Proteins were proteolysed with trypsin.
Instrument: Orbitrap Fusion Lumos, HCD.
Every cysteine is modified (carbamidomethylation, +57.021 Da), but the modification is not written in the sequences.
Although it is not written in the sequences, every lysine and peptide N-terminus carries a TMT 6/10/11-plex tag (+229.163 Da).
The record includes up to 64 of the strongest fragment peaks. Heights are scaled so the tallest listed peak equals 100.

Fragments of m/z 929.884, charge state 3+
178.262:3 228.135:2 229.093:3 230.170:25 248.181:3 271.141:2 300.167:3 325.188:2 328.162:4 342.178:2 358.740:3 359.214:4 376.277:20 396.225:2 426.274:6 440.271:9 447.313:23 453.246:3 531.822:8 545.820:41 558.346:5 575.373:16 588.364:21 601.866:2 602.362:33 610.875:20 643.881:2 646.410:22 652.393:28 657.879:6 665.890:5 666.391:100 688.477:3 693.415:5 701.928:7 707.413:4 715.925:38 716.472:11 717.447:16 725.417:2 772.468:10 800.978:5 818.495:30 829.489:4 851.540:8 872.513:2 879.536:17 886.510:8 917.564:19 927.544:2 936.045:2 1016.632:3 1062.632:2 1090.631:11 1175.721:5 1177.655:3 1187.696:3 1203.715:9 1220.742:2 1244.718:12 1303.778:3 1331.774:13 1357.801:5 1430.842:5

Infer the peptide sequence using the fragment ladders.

The precursor has m/z 929.884 and charge 3+, which gives a neutral mass of 2786.630 Da.

The y series goes from the C-terminus, and its starting value is water plus a proton (19.018):
y1 376.277: +357.259 = K(+229.16)
y2 447.313: +71.036 = A
y3 575.373: +128.060 = Q
y4 646.410: +71.037 = A
y5 717.447: +71.037 = A
y6 818.495: +101.048 = T
y7 917.564: +99.069 = V
y8 1016.632: +99.068 = V
y10 1187.696: +171.064 = a gap consistent with G + N
y11 1244.718: +57.022 = G
y12 1357.801: +113.083 = L/I
Subtracting the last y ion from MH+: 1429.84 = an unread stretch

Here is the b series, read from the N-terminus and starting from a proton (1.007):
b1 359.214: +358.207 = E with the terminal +229.16
b2 716.472: +357.258 = K(+229.16)
b3 879.536: +163.064 = Y
b5 1090.631: +211.095 = a gap consistent with N + P
b6 1203.715: +113.084 = L/I
b7 1331.774: +128.059 = Q
b8 1430.842: +99.068 = V

Together the steps give EKY[211.095]LQVLG[171.064]VVTAAQAK, with each open stretch written as its mass. Leu and Ile weigh the same, so both are written L.

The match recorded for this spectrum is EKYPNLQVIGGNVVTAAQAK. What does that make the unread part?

211.095 = PN (calculated 211.096)
171.064 = GN (calculated 171.064)
The whole peptide comes to 2786.626 Da, against 2786.630 measured.

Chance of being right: 99%
Peak labels:
ion	m/z
y1	376.277
y2	447.313
y3	575.373
y4	646.410
y5	717.447
y6	818.495
y7	917.564
y8	1016.632
y10	1187.696
y11	1244.718
y12	1357.801
b1	359.214
b2	716.472
b2 2+	358.740
b3	879.536
b3 2+	440.271
b5	1090.631
b5 2+	545.820
b6	1203.715
b6 2+	602.362
b7	1331.774
b7 2+	666.391
b8	1430.842
b8 2+	715.925
b9 2+	772.468
b10 2+	800.978
b11 2+	829.489
b12 2+	886.510
b13 2+	936.045
y3-NH3	558.346
b7-NH3 2+	657.879
b8-NH3 2+	707.413
a2	688.477
a3	851.540
a5	1062.632
a6	1175.721
a7	1303.778
int NL	228.135
int GGN	229.093
int GNV	271.141
int PNL	325.188
int GGNV	328.162
int IGGN	342.178
int PNLQ	453.246
tag ion	230.170